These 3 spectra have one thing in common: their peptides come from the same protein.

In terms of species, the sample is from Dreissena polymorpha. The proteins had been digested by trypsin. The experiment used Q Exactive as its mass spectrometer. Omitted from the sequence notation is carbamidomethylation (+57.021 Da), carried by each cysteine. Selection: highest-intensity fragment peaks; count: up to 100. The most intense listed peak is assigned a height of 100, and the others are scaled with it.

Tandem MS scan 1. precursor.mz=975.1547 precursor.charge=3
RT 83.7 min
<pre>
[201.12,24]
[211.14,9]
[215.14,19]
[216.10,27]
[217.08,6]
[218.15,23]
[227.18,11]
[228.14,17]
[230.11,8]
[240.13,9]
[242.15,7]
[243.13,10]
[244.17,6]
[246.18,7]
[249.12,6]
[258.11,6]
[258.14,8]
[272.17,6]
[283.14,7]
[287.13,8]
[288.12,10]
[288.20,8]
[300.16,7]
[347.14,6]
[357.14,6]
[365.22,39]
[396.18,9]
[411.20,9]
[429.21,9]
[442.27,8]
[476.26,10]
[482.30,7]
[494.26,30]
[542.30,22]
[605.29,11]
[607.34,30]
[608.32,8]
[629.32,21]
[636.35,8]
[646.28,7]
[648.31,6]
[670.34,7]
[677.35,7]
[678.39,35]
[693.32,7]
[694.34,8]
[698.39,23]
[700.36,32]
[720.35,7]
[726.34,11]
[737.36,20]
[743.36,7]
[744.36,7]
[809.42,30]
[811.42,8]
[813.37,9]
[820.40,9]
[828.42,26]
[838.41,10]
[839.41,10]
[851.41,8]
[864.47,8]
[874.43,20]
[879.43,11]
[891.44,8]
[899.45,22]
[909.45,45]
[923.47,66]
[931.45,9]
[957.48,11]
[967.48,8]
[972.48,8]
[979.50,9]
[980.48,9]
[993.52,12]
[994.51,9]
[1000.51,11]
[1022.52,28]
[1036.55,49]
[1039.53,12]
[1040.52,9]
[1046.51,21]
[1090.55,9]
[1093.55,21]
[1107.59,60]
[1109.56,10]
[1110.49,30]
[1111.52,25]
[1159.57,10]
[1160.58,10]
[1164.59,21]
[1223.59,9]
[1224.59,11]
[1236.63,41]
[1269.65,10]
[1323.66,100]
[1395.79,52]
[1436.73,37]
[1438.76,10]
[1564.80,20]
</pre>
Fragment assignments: 218.15 = y2+, 365.22 = y3+, 494.26 = y4+, 607.34 = y5+, 678.39 = y6+, 809.42 = y7+, 923.47 = y8+, 1036.55 = y9+, 1107.59 = y10+, 1236.63 = y11+, 1323.66 = y12+, 1436.73 = y13+, 1564.80 = y15+, 300.16 = b4+, 429.21 = b5+, 542.30 = b6+, 629.32 = b7+, 700.36 = b8+, 828.42 = b9+, 899.45 = b10+, 1000.51 = b11+, 744.36 = b17++, 201.12 = y2-NH3+, 476.26 = y4-H2O+, 1090.55 = y10-NH3+, 283.14 = b4-NH3+, 411.20 = b5-H2O+, 1039.53 = b12-H2O+, 272.17 = a4+, 215.14 = int. EL-CO, 216.10 = int. NT, 217.08 = int. SE, 228.14 = int. LN, 230.11 = int. ATG, 240.13 = int. KE-H2O, 242.15 = int. GAL, 243.13 = int. EL, 258.14 = int. KE, 287.13 = int. SAQ, 288.12 = int. SEA
Peptide: GGGKELSAQATGSNTGALSEALNMALEFAK, probability 0.99

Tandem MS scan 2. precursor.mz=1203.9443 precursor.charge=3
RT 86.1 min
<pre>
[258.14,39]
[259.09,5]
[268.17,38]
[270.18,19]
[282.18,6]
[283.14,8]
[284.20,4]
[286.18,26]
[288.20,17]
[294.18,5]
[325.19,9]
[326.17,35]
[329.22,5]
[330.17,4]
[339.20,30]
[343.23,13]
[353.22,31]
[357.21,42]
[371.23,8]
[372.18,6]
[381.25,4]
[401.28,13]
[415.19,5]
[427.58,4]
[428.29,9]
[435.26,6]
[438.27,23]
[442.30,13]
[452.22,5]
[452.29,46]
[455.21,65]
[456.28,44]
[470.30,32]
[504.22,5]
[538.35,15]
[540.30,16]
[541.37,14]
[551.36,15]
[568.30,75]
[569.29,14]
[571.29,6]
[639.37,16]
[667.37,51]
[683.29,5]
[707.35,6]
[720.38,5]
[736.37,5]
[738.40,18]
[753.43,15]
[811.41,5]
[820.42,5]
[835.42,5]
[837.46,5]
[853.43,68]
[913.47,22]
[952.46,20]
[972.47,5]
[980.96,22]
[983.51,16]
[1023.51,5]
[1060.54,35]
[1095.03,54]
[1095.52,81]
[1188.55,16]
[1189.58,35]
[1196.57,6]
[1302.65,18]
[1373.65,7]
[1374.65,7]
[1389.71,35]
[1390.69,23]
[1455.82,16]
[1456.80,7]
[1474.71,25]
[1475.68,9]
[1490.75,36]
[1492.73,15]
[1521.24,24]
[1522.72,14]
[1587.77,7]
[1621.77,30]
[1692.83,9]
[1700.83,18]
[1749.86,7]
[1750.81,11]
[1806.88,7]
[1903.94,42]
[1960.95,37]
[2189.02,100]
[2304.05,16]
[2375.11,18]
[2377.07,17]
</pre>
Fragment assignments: 288.20 = y2+, 401.28 = y3+, 538.35 = y4+, 753.43 = y7+, 913.47 = y8+, 1060.54 = y9+, 1189.58 = y10+, 1302.65 = y11+, 1389.71 = y12+, 1490.75 = y13+, 1621.77 = y14+, 811.41 = y14++, 1692.83 = y15+, 1749.86 = y16+, 1806.88 = y17+, 1903.94 = y18+, 952.46 = y18++, 1960.95 = y19+, 980.96 = y19++, 2189.02 = y21+, 1095.03 = y21++, 2304.05 = y22+, 2375.11 = y23+, 1521.24 = y29++, 286.18 = b3+, 456.28 = b5+, 972.47 = y19-NH3++, 268.17 = b3-H2O+, 381.25 = b4-H2O+, 438.27 = b5-H2O+, 551.36 = b6-H2O+, 428.29 = a5+, 258.14 = int. SIG, 259.09 = int. EE, 283.14 = int. PGGA, 284.20 = int. IGI, 326.17 = int. PVE, 330.17 = int. SLE, 357.21 = int. VSIG, 371.23 = int. SIGI, 372.18 = int. EEL, 455.21 = int. PVEE, 568.30 = int. PVEEL, 667.37 = int. PVEELV
Peptide: VVSIGIPVEELVADPMGPGGAMTSLEFCGGTHLLR, probability 0.99

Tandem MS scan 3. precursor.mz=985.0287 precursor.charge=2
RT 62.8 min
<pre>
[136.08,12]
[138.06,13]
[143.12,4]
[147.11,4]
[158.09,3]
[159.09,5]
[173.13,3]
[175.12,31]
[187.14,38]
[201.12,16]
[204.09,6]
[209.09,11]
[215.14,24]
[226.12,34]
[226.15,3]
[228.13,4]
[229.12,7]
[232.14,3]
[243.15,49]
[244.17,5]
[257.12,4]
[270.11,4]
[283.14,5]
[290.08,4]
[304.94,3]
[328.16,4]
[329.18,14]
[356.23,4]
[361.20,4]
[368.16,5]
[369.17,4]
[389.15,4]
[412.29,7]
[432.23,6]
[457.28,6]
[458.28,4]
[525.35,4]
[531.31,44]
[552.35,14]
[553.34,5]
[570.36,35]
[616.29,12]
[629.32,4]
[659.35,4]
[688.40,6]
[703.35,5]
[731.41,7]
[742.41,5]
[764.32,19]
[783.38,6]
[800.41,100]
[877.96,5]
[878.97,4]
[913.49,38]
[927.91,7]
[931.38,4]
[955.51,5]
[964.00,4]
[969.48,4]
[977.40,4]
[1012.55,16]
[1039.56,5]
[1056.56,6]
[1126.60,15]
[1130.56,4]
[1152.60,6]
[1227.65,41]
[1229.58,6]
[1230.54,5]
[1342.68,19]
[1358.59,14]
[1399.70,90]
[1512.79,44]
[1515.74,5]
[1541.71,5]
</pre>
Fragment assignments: 175.12 = y1+, 361.20 = y2+, 432.23 = y3+, 531.31 = y4+, 703.35 = y6+, 800.41 = y7+, 913.49 = y8+, 1012.55 = y9+, 1126.60 = y10+, 1227.65 = y11+, 1342.68 = y12+, 1399.70 = y13+, 1512.79 = y14+, 877.96 = y16++, 215.14 = b2+, 329.18 = b3+, 457.28 = b4+, 570.36 = b5+, 742.41 = b7+, 1056.56 = b10+, 158.09 = y1-NH3+, 783.38 = y7-NH3+, 552.35 = b5-H2O+, 187.14 = a2+, 228.13 = int. IN, 243.15 = int. NK, 270.11 = int. PGD, 356.23 = int. INK, 159.09 = immonium W
Peptide: TINKLGDTNVLPGDVAWR, probability 0.99

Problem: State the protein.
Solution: Alanine--tRNA ligase (DPMN_169393, A0A9D4DV47).

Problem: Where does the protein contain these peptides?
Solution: TINKLGDTNVLPGDVAWR (236-253), VVSIGIPVEELVADPMGPGGAMTSLEFCGGTHLLR (533-567), GGGKELSAQATGSNTGALSEALNMALEFAK (772-801).

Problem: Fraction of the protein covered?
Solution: Of 805 residues, they cover 83 (10%).